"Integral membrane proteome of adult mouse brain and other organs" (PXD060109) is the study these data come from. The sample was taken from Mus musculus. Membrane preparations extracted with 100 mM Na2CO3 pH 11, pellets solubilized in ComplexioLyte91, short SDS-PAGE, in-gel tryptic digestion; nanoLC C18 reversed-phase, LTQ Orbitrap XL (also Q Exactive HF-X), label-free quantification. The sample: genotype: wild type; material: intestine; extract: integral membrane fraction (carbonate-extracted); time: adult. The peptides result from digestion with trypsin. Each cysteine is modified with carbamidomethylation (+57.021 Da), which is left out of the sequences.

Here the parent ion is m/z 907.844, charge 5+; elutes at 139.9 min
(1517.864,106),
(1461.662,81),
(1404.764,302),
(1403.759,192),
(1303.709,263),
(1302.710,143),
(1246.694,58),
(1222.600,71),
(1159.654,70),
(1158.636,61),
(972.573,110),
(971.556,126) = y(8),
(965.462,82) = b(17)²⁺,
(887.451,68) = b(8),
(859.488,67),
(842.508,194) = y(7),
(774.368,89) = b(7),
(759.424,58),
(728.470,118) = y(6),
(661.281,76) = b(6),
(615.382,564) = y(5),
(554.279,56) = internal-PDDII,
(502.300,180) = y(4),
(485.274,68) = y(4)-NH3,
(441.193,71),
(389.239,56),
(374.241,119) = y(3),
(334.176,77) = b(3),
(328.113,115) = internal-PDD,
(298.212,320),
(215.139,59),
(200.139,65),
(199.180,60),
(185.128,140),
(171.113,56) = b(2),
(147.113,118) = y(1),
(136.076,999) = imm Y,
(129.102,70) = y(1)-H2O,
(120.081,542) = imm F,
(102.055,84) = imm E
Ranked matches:
* IGYPDDIISNENKLNNEYLELNYREDEYFENIIQNLK: 90%
PTMs: none
Molecular formula: C202H304N50O69
Matched intensity: 62%
Cleavages seen: 13 of 36
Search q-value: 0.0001
Protein: Neprilysin (Mme, Q61391)
Position in protein: 480-516
Species: Mus musculus
Observed mass: 4534.184 Da
Order not fixed by the main ion series: I1-G2, P4-D6, S9-E17, Y18-F29, N35-L36